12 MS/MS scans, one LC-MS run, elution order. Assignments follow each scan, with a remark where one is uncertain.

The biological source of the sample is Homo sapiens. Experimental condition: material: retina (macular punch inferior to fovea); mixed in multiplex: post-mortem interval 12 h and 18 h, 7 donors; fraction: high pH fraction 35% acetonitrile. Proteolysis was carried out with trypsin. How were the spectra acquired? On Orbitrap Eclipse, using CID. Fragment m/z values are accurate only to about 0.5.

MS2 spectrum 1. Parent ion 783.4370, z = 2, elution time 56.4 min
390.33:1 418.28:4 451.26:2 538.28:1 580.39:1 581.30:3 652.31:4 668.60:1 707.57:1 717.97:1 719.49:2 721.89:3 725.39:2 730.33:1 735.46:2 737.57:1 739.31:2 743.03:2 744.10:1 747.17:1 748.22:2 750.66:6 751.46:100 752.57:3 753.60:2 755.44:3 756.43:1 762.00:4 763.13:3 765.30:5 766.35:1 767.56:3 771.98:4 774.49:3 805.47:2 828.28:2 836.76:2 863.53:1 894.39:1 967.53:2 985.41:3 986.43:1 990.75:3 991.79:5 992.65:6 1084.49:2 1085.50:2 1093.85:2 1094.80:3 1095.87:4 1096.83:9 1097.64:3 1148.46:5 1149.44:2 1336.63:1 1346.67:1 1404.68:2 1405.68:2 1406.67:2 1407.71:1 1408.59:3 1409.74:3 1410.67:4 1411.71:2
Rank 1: [TMTpro]-IYWM[Oxidation]NSK[TMTpro]
Estimated confidence: highly likely, 90%
Assignments:
390.33 1 ?
418.28 4 b1+
451.26 2 y1+
538.28 1 y2+
580.39 1 ?
581.30 3 b2+
652.31 4 y3+
668.60 1 ?
707.57 1 ?
717.97 1 ?
719.49 2 ?
721.89 3 ?
725.39 2 ?
730.33 1 ?
735.46 2 ?
737.57 1 ?
739.31 2 a3+
743.03 2 ?
744.10 1 ?
747.17 1 ?
748.22 2 ?
750.66 6 ?
751.46 100 ?
752.57 3 ?
753.60 2 ?
755.44 3 ?
756.43 1 ?
762.00 4 ?
763.13 3 ?
765.30 5 ?
766.35 1 ?
767.56 3 ?
771.98 4 ?
774.49 3 precursor-H2O++
805.47 2 ?
828.28 2 ?
836.76 2 ?
863.53 1 ?
894.39 1 ?
967.53 2 ?
985.41 3 y5+
986.43 1 y5+ 13C
990.75 3 ?
991.79 5 ?
992.65 6 ?
1084.49 2 ?
1085.50 2 ?
1093.85 2 ?
1094.80 3 ?
1095.87 4 ?
1096.83 9 ?
1097.64 3 ?
1148.46 5 y6+
1149.44 2 y6+ 13C
1336.63 1 ?
1346.67 1 ?
1404.68 2 ?
1405.68 2 ?
1406.67 2 ?
1407.71 1 ?
1408.59 3 ?
1409.74 3 ?
1410.67 4 ?
1411.71 2 ?

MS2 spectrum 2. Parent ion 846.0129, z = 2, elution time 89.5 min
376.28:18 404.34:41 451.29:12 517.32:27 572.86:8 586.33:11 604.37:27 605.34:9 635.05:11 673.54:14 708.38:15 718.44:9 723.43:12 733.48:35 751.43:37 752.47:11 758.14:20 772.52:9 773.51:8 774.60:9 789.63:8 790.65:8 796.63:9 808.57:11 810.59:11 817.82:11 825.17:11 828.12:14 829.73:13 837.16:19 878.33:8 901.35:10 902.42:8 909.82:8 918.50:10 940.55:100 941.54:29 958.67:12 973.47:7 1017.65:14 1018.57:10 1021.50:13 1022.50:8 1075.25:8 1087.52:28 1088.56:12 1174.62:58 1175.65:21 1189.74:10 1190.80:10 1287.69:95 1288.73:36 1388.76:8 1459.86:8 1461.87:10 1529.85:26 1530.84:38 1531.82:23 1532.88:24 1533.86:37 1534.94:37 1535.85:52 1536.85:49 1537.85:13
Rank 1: [TMTpro]-VLSFPGGSLLLAGR
Estimated confidence: highly likely, 90%
Assignments:
376.28 18 a1+
404.34 41 b1+
451.29 12 ?
517.32 27 b2+
572.86 8 ?
586.33 11 b3-H2O+
604.37 27 b3+
605.34 9 b3+ 13C
635.05 11 ?
673.54 14 ?
708.38 15 ?
718.44 9 ?
723.43 12 a4+
733.48 35 b4-H2O+
751.43 37 b4+
752.47 11 b4+ 13C
758.14 20 ?
772.52 9 ?
773.51 8 ?
774.60 9 ?
789.63 8 ?
790.65 8 ?
796.63 9 ?
808.57 11 ?
810.59 11 ?
817.82 11 ?
825.17 11 ?
828.12 14 ?
829.73 13 ?
837.16 19 precursor-H2O++
878.33 8 ?
901.35 10 ?
902.42 8 ?
909.82 8 ?
918.50 10 ?
940.55 100 y10+
941.54 29 y10+ 13C
958.67 12 ?
973.47 7 ?
1017.65 14 ?
1018.57 10 ?
1021.50 13 ?
1022.50 8 ?
1075.25 8 ?
1087.52 28 y11+
1088.56 12 y11+ 13C
1174.62 58 y12+
1175.65 21 y12+ 13C
1189.74 10 ?
1190.80 10 ?
1287.69 95 y13+
1288.73 36 y13+ 13C
1388.76 8 b11+
1459.86 8 b12+
1461.87 10 ?
1529.85 26 ?
1530.84 38 ?
1531.82 23 ?
1532.88 24 ?
1533.86 37 ?
1534.94 37 ?
1535.85 52 ?
1536.85 49 ?
1537.85 13 ?

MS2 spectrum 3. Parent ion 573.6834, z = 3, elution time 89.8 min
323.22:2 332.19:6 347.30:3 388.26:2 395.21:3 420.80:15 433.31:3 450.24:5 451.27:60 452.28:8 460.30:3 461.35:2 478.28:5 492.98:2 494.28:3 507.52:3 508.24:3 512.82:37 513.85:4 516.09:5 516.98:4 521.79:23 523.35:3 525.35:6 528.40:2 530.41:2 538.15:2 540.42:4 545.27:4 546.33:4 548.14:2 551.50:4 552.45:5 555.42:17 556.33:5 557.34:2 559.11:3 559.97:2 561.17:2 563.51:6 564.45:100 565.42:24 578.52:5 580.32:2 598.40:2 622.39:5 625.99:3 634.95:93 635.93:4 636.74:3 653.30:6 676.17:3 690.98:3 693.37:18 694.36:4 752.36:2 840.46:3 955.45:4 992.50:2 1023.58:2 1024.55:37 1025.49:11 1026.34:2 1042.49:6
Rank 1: [TMTpro]-QFLFDSILK[TMTpro]
Estimated confidence: almost certain, 99%
Assignments:
323.22 2 ?
332.19 6 ?
347.30 3 ?
388.26 2 ?
395.21 3 ?
420.80 15 b4++
433.31 3 ?
450.24 5 ?
451.27 60 y1+
452.28 8 y1+ 13C
460.30 3 ?
461.35 2 ?
478.28 5 ?
492.98 2 ?
494.28 3 ?
507.52 3 ?
508.24 3 ?
512.82 37 b6-H2O++
513.85 4 ?
516.09 5 ?
516.98 4 ?
521.79 23 b6++
523.35 3 ?
525.35 6 ?
528.40 2 ?
530.41 2 ?
538.15 2 ?
540.42 4 ?
545.27 4 ?
546.33 4 ?
548.14 2 ?
551.50 4 ?
552.45 5 ?
555.42 17 ?
556.33 5 ?
557.34 2 ?
559.11 3 ?
559.97 2 ?
561.17 2 ?
563.51 6 ?
564.45 100 y2+
565.42 24 y2+ 13C
578.52 5 ?
580.32 2 b2+
598.40 2 ?
622.39 5 ?
625.99 3 ?
634.95 93 b8++
635.93 4 ?
636.74 3 ?
653.30 6 ?
676.17 3 ?
690.98 3 ?
693.37 18 b3+
694.36 4 b3+ 13C
752.36 2 ?
840.46 3 b4+
955.45 4 b5+
992.50 2 ?
1023.58 2 ?
1024.55 37 b6-H2O+
1025.49 11 b6-H2O+ 13C
1026.34 2 ?
1042.49 6 b6+

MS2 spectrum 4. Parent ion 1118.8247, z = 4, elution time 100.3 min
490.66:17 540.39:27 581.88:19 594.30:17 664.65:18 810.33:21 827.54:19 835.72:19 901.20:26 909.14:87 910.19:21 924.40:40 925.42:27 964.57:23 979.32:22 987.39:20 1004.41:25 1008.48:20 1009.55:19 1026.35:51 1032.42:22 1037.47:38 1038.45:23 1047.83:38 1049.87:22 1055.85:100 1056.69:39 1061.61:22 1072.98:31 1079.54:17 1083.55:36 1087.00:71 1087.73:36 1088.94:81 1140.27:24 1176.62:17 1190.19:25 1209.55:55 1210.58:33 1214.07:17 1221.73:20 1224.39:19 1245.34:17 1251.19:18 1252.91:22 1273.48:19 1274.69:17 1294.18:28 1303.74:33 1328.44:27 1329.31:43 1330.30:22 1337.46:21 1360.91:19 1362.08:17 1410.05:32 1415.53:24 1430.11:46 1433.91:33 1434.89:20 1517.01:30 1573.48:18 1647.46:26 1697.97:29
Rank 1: [TMTpro]-AALPSHVVTM[Oxidation]LDNFPTNLHPMSQLSAAVTALNSESNFAR
Estimated confidence: more likely than not, 80%
Other possibilities: [TMTpro]-AALPSHVVTMLDNFPTNLHPM[Oxidation]SQLSAAVTALNSESNFAR (less likely, 10%)
Localization is not certain.
Assignments (first sequence):
490.66 17 ?
540.39 27 b8++
581.88 19 ?
594.30 17 y5+
664.65 18 b10++
810.33 21 y7+
827.54 19 ?
835.72 19 b13++
901.20 26 ?
909.14 87 b14++
910.19 21 ?
924.40 40 y8+
925.42 27 y8+ 13C
964.57 23 ?
979.32 22 b24+++
987.39 20 ?
1004.41 25 ?
1008.48 20 b25+++ or b16++
1009.55 19 ?
1026.35 51 ?
1032.42 22 ?
1037.47 38 y9+
1038.45 23 y9+ 13C
1047.83 38 y20++
1049.87 22 ?
1055.85 100 b27+++
1056.69 39 ?
1061.61 22 b8-H2O+
1072.98 31 ?
1079.54 17 b8+
1083.55 36 ?
1087.00 71 ?
1087.73 36 ?
1088.94 81 b28+++
1140.27 24 ?
1176.62 17 ?
1190.19 25 b19++
1209.55 55 y11+
1210.58 33 y11+ 13C
1214.07 17 ?
1221.73 20 ?
1224.39 19 ?
1245.34 17 ?
1251.19 18 ?
1252.91 22 ?
1273.48 19 ?
1274.69 17 ?
1294.18 28 ?
1303.74 33 ?
1328.44 27 y25++
1329.31 43 ?
1330.30 22 ?
1337.46 21 ?
1360.91 19 ?
1362.08 17 ?
1410.05 32 b37+++
1415.53 24 ?
1430.11 46 ?
1433.91 33 ?
1434.89 20 ?
1517.01 30 y28++
1573.48 18 y29++
1647.46 26 ?
1697.97 29 ?

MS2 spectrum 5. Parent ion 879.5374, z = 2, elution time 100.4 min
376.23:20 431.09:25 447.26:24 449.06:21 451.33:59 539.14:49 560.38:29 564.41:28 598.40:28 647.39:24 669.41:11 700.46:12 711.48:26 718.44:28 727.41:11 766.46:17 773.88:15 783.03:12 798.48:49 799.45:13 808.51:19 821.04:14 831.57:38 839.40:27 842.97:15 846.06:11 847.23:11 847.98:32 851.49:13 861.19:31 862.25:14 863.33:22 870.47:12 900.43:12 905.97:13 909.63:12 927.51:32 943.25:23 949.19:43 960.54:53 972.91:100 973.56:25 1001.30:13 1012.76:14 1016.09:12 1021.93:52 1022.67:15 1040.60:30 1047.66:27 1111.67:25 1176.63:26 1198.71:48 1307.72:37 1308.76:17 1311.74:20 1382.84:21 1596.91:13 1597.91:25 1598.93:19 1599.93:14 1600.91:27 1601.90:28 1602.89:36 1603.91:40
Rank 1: [TMTpro]-AALSALESFLK[TMTpro]
Estimated confidence: almost certain, 99%
Assignments:
376.23 20 b1+
431.09 25 ?
447.26 24 b2+
449.06 21 ?
451.33 59 y1+
539.14 49 ?
560.38 29 b3+
564.41 28 y2+
598.40 28 ?
647.39 24 b4+
669.41 11 ?
700.46 12 b5-H2O+
711.48 26 y3+
718.44 28 b5+
727.41 11 ?
766.46 17 ?
773.88 15 ?
783.03 12 ?
798.48 49 y4+
799.45 13 y4+ 13C
808.51 19 ?
821.04 14 ?
831.57 38 b6+
839.40 27 ?
842.97 15 ?
846.06 11 ?
847.23 11 ?
847.98 32 ?
851.49 13 ?
861.19 31 ?
862.25 14 ?
863.33 22 ?
870.47 12 precursor-H2O++
900.43 12 ?
905.97 13 ?
909.63 12 ?
927.51 32 y5+
943.25 23 ?
949.19 43 ?
960.54 53 b7+
972.91 100 ?
973.56 25 ?
1001.30 13 ?
1012.76 14 ?
1016.09 12 ?
1021.93 52 ?
1022.67 15 y6-H2O+
1040.60 30 y6+
1047.66 27 b8+
1111.67 25 y7+
1176.63 26 b9-H2O+
1198.71 48 y8+
1307.72 37 b10+
1308.76 17 b10+ 13C
1311.74 20 y9+
1382.84 21 y10+
1596.91 13 ?
1597.91 25 ?
1598.93 19 ?
1599.93 14 ?
1600.91 27 ?
1601.90 28 ?
1602.89 36 ?
1603.91 40 ?

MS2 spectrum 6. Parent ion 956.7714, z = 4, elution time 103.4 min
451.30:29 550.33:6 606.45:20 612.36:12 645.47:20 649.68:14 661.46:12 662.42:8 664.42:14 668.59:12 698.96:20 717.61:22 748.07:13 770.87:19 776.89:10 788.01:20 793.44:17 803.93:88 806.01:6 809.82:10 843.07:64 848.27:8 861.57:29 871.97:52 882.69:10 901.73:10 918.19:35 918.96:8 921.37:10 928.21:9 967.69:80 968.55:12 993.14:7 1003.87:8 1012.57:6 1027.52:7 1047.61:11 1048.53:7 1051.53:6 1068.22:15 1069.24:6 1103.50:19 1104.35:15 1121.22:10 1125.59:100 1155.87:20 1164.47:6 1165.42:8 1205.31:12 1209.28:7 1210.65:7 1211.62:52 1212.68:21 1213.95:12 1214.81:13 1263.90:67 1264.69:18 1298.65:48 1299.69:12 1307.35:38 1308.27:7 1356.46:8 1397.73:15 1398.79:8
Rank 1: [TMTpro]-LRPLSYPQTDVFLVC[Carbamidomethyl]FSVVSPSSFENVK[TMTpro]
Estimated confidence: almost certain, 99%
Assignments:
451.30 29 y1+
550.33 6 y2+
606.45 20 y8++
612.36 12 ?
645.47 20 ?
649.68 14 ?
661.46 12 ?
662.42 8 ?
664.42 14 y3+
668.59 12 ?
698.96 20 ?
717.61 22 ?
748.07 13 ?
770.87 19 ?
776.89 10 ?
788.01 20 b11++
793.44 17 y4+
803.93 88 ?
806.01 6 ?
809.82 10 ?
843.07 64 ?
848.27 8 ?
861.57 29 b12++
871.97 52 ?
882.69 10 ?
901.73 10 ?
918.19 35 b13++
918.96 8 ?
921.37 10 ?
928.21 9 ?
967.69 80 b14++
968.55 12 ?
993.14 7 ?
1003.87 8 ?
1012.57 6 ?
1027.52 7 y6+
1047.61 11 b15++
1048.53 7 ?
1051.53 6 ?
1068.22 15 ?
1069.24 6 ?
1103.50 19 ?
1104.35 15 ?
1121.22 10 b16++
1125.59 100 y17++
1155.87 20 ?
1164.47 6 b17++
1165.42 8 ?
1205.31 12 b18-H2O++
1209.28 7 ?
1210.65 7 ?
1211.62 52 y8+
1212.68 21 y8+ 13C
1213.95 12 ?
1214.81 13 ?
1263.90 67 b19++
1264.69 18 ?
1298.65 48 y9+
1299.69 12 y9+ 13C
1307.35 38 b20++
1308.27 7 ?
1356.46 8 ?
1397.73 15 y10+
1398.79 8 y10+ 13C

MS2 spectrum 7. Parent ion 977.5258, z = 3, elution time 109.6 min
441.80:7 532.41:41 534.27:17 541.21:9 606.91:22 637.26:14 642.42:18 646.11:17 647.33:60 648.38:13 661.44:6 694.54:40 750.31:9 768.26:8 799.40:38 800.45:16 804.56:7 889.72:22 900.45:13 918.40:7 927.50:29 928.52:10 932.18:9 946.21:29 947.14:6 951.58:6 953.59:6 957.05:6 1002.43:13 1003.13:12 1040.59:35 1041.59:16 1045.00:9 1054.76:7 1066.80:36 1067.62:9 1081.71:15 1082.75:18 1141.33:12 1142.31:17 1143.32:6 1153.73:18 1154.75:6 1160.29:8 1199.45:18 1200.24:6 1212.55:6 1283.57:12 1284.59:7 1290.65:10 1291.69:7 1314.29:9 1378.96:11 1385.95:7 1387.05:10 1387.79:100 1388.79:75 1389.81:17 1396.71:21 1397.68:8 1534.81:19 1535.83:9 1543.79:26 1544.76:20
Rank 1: [TMTpro]-NDIPSSYMALFPHLLQPVLWER
Estimated confidence: almost certain, 99%
Assignments:
441.80 7 ?
532.41 41 ?
534.27 17 b2+
541.21 9 ?
606.91 22 b8++
637.26 14 ?
642.42 18 b9++
646.11 17 y10++
647.33 60 b3+
648.38 13 b3+ 13C
661.44 6 ?
694.54 40 y11++
750.31 9 ?
768.26 8 y12++
799.40 38 y6+
800.45 16 y6+ 13C
804.56 7 ?
889.72 22 b13++
900.45 13 b6-H2O+
918.40 7 b6+
927.50 29 y7+
928.52 10 y7+ 13C
932.18 9 ?
946.21 29 b14++
947.14 6 ?
951.58 6 ?
953.59 6 ?
957.05 6 ?
1002.43 13 b15++
1003.13 12 ?
1040.59 35 y8+
1041.59 16 y8+ 13C
1045.00 9 ?
1054.76 7 ?
1066.80 36 b16++
1067.62 9 ?
1081.71 15 ?
1082.75 18 ?
1141.33 12 ?
1142.31 17 ?
1143.32 6 ?
1153.73 18 y9+
1154.75 6 y9+ 13C
1160.29 8 ?
1199.45 18 y20++
1200.24 6 ?
1212.55 6 b8+
1283.57 12 b9+
1284.59 7 b9+ 13C
1290.65 10 y10+
1291.69 7 y10+ 13C
1314.29 9 b20++
1378.96 11 b21++
1385.95 7 ?
1387.05 10 ?
1387.79 100 y11+
1388.79 75 y11+ 13C
1389.81 17 ?
1396.71 21 b10+
1397.68 8 b10+ 13C
1534.81 19 y12+
1535.83 9 y12+ 13C
1543.79 26 b11+
1544.76 20 b11+ 13C

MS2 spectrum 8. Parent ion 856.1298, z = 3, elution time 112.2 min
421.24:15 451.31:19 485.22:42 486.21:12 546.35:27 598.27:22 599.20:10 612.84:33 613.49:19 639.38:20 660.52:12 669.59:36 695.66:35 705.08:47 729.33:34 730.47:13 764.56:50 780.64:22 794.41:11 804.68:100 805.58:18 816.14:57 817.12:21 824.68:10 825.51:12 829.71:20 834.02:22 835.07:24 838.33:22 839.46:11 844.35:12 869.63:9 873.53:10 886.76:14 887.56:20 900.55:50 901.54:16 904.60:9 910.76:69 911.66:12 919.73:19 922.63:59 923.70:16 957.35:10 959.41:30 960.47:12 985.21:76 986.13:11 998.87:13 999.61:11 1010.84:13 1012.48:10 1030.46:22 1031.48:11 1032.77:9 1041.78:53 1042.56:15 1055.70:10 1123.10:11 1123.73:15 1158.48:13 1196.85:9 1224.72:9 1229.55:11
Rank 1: [TMTpro]-LQPGSLPQVLAQATEMLYM[Oxidation]R
Estimated confidence: almost certain, 99%
Assignments:
421.24 15 ?
451.31 19 ?
485.22 42 y3+
486.21 12 y3+ 13C
546.35 27 b2+
598.27 22 y4+
599.20 10 y4+ 13C
612.84 33 ?
613.49 19 ?
639.38 20 ?
660.52 12 b10-H2O++
669.59 36 b10++
695.66 35 ?
705.08 47 b11++
729.33 34 y5+
730.47 13 y5+ 13C
764.56 50 ?
780.64 22 ?
794.41 11 ?
804.68 100 b13++
805.58 18 ?
816.14 57 ?
817.12 21 ?
824.68 10 ?
825.51 12 ?
829.71 20 ?
834.02 22 y14++
835.07 24 ?
838.33 22 ?
839.46 11 ?
844.35 12 ?
869.63 9 ?
873.53 10 ?
886.76 14 ?
887.56 20 ?
900.55 50 b6+
901.54 16 b6+ 13C
904.60 9 ?
910.76 69 b15-H2O++
911.66 12 ?
919.73 19 b15++
922.63 59 ?
923.70 16 ?
957.35 10 ?
959.41 30 y7+
960.47 12 y7+ 13C
985.21 76 b16++
986.13 11 ?
998.87 13 ?
999.61 11 ?
1010.84 13 ?
1012.48 10 y8-H2O+
1030.46 22 y8+
1031.48 11 y8+ 13C
1032.77 9 ?
1041.78 53 b17++
1042.56 15 ?
1055.70 10 ?
1123.10 11 b18++
1123.73 15 ?
1158.48 13 y9+
1196.85 9 b19++
1224.72 9 b9+
1229.55 11 y10+

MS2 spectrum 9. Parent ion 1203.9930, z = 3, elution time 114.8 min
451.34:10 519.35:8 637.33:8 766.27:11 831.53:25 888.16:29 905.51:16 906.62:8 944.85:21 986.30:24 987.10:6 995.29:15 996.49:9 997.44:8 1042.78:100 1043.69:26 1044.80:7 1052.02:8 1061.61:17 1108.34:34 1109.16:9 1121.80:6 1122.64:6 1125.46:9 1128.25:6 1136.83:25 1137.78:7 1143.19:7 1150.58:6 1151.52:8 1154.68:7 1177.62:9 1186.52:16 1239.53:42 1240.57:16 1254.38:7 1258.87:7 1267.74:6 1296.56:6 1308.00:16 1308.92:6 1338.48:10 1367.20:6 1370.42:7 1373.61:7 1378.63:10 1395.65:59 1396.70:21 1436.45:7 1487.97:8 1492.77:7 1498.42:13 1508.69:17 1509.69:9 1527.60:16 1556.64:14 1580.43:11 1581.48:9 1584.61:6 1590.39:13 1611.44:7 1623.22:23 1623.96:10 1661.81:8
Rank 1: [TMTpro]-MVVTAVGVNSQTGIILTLLGVNEDDEGEK[TMTpro]
Estimated confidence: highly likely, 90%
Assignments:
451.34 10 y1+
519.35 8 ?
637.33 8 y3+
766.27 11 y4+
831.53 25 b14++
888.16 29 b15++
905.51 16 b6+
906.62 8 b6+ 13C
944.85 21 b16++
986.30 24 b17-H2O++
987.10 6 ?
995.29 15 b17++
996.49 9 y6+
997.44 8 ?
1042.78 100 b18-H2O++
1043.69 26 ?
1044.80 7 ?
1052.02 8 ?
1061.61 17 b8+
1108.34 34 b19++
1109.16 9 ?
1121.80 6 ?
1122.64 6 ?
1125.46 9 y7+
1128.25 6 ?
1136.83 25 b20++
1137.78 7 ?
1143.19 7 ?
1150.58 6 ?
1151.52 8 ?
1154.68 7 ?
1177.62 9 ?
1186.52 16 b21++
1239.53 42 y8+
1240.57 16 y8+ 13C
1254.38 7 ?
1258.87 7 ?
1267.74 6 ?
1296.56 6 ?
1308.00 16 b23++
1308.92 6 ?
1338.48 10 y9+
1367.20 6 ?
1370.42 7 ?
1373.61 7 ?
1378.63 10 y10-NH3+
1395.65 59 y10+
1396.70 21 y10+ 13C
1436.45 7 ?
1487.97 8 ?
1492.77 7 ?
1498.42 13 ?
1508.69 17 y11+
1509.69 9 y11+ 13C
1527.60 16 ?
1556.64 14 ?
1580.43 11 b28++
1581.48 9 ?
1584.61 6 ?
1590.39 13 ?
1611.44 7 ?
1623.22 23 ?
1623.96 10 ?
1661.81 8 b14+

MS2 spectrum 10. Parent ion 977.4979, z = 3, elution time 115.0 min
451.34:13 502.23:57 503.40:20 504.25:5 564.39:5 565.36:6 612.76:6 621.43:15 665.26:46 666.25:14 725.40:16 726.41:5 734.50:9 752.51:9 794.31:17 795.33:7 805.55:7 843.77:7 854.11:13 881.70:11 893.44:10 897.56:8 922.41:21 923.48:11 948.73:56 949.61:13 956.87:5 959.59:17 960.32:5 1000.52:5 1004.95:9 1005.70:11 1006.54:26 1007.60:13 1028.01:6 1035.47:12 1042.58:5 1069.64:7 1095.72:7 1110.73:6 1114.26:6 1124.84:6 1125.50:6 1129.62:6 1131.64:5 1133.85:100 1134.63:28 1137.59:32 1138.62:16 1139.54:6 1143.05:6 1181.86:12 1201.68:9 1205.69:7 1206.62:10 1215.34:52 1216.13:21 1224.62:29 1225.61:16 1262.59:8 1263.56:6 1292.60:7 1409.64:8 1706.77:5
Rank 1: [TMTpro]-FLC[Carbamidomethyl]PAIMSPSLFNLLQEYPDDR
Estimated confidence: almost certain, 99%
Assignments:
451.34 13 ?
502.23 57 y4+
503.40 20 y4+ 13C
504.25 5 ?
564.39 5 ?
565.36 6 b2+
612.76 6 ?
621.43 15 ?
665.26 46 y5+
666.25 14 y5+ 13C
725.40 16 b3+
726.41 5 b3+ 13C
734.50 9 ?
752.51 9 b11-H2O++
794.31 17 y6+
795.33 7 y6+ 13C
805.55 7 y13++
843.77 7 ?
854.11 13 y14++
881.70 11 ?
893.44 10 b5+
897.56 8 y15++
922.41 21 y7+
923.48 11 y7+ 13C
948.73 56 b14++
949.61 13 ?
956.87 5 ?
959.59 17 ?
960.32 5 ?
1000.52 5 ?
1004.95 9 b15++
1005.70 11 ?
1006.54 26 b6+
1007.60 13 b6+ 13C
1028.01 6 ?
1035.47 12 y8+
1042.58 5 ?
1069.64 7 ?
1095.72 7 ?
1110.73 6 ?
1114.26 6 ?
1124.84 6 ?
1125.50 6 ?
1129.62 6 ?
1131.64 5 ?
1133.85 100 b17++
1134.63 28 ?
1137.59 32 b7+
1138.62 16 b7+ 13C
1139.54 6 ?
1143.05 6 ?
1181.86 12 ?
1201.68 9 ?
1205.69 7 ?
1206.62 10 ?
1215.34 52 b18++
1216.13 21 ?
1224.62 29 b8+
1225.61 16 b8+ 13C
1262.59 8 y10+
1263.56 6 ?
1292.60 7 ?
1409.64 8 y11+
1706.77 5 y14+

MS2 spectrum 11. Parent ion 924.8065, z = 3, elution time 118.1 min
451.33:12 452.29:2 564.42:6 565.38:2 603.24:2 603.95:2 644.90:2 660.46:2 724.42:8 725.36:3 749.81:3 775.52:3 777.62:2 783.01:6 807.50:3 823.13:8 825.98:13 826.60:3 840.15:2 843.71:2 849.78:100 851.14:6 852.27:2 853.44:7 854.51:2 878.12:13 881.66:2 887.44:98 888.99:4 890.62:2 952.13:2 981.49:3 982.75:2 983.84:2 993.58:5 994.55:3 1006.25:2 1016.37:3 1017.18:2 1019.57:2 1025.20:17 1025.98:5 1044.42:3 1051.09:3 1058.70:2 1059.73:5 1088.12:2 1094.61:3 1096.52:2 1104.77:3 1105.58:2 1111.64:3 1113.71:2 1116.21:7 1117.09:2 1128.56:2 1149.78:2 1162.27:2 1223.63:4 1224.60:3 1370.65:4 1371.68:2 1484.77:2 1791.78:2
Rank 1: [TMTpro]-ILEFWTEFNC[Carbamidomethyl]FQEC[Carbamidomethyl]LK[TMTpro]
Estimated confidence: highly likely, 90%
Assignments:
451.33 12 y1+
452.29 2 y1+ 13C
564.42 6 y2+
565.38 2 y2+ 13C
603.24 2 ?
603.95 2 ?
644.90 2 y7++
660.46 2 b3+
724.42 8 y3+
725.36 3 y3+ 13C
749.81 3 ?
775.52 3 y9++
777.62 2 ?
783.01 6 ?
807.50 3 b4+
823.13 8 b10++
825.98 13 ?
826.60 3 ?
840.15 2 y10++
843.71 2 ?
849.78 100 ?
851.14 6 ?
852.27 2 ?
853.44 7 y4+
854.51 2 y4+ 13C
878.12 13 ?
881.66 2 ?
887.44 98 b11-H2O++
888.99 4 ?
890.62 2 y11++
952.13 2 ?
981.49 3 y5+
982.75 2 ?
983.84 2 ?
993.58 5 b5+
994.55 3 b5+ 13C
1006.25 2 ?
1016.37 3 ?
1017.18 2 ?
1019.57 2 ?
1025.20 17 b13++
1025.98 5 ?
1044.42 3 ?
1051.09 3 ?
1058.70 2 ?
1059.73 5 ?
1088.12 2 ?
1094.61 3 b6+
1096.52 2 ?
1104.77 3 ?
1105.58 2 ?
1111.64 3 y6-NH3+
1113.71 2 ?
1116.21 7 ?
1117.09 2 ?
1128.56 2 y6+
1149.78 2 ?
1162.27 2 ?
1223.63 4 b7+
1224.60 3 b7+ 13C
1370.65 4 b8+
1371.68 2 b8+ 13C
1484.77 2 b9+
1791.78 2 b11+

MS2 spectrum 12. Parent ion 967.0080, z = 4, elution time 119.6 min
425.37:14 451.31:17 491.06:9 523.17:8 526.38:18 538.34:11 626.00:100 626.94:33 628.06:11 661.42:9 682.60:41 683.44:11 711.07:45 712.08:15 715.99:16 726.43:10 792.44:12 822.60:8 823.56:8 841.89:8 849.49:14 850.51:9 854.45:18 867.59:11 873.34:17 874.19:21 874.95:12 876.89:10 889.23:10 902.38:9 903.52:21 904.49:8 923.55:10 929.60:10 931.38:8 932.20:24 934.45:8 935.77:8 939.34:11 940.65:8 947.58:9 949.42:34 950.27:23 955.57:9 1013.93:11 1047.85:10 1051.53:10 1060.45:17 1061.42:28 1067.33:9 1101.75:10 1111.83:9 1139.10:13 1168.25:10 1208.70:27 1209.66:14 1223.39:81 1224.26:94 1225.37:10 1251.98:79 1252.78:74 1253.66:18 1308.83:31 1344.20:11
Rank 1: [TMTpro]-TAIAMGMAQALGPDTPFTAIAGSEIFSLEMSK[TMTpro]
Estimated confidence: highly likely, 90%
Assignments:
425.37 14 ?
451.31 17 y1+
491.06 9 ?
523.17 8 ?
526.38 18 ?
538.34 11 y2+
626.00 100 b10++
626.94 33 ?
628.06 11 ?
661.42 9 b4+
682.60 41 b11++
683.44 11 ?
711.07 45 b12++
712.08 15 ?
715.99 16 ?
726.43 10 ?
792.44 12 b5+
822.60 8 ?
823.56 8 ?
841.89 8 ?
849.49 14 b6+
850.51 9 b6+ 13C
854.45 18 ?
867.59 11 ?
873.34 17 ?
874.19 21 ?
874.95 12 ?
876.89 10 ?
889.23 10 ?
902.38 9 ?
903.52 21 ?
904.49 8 ?
923.55 10 ?
929.60 10 ?
931.38 8 ?
932.20 24 ?
934.45 8 ?
935.77 8 y15-H2O++
939.34 11 ?
940.65 8 ?
947.58 9 ?
949.42 34 ?
950.27 23 ?
955.57 9 ?
1013.93 11 ?
1047.85 10 ?
1051.53 10 b8+
1060.45 17 ?
1061.42 28 ?
1067.33 9 ?
1101.75 10 ?
1111.83 9 ?
1139.10 13 ?
1168.25 10 ?
1208.70 27 ?
1209.66 14 ?
1223.39 81 y20++
1224.26 94 ?
1225.37 10 ?
1251.98 79 y21++
1252.78 74 ?
1253.66 18 ?
1308.83 31 ?
1344.20 11 ?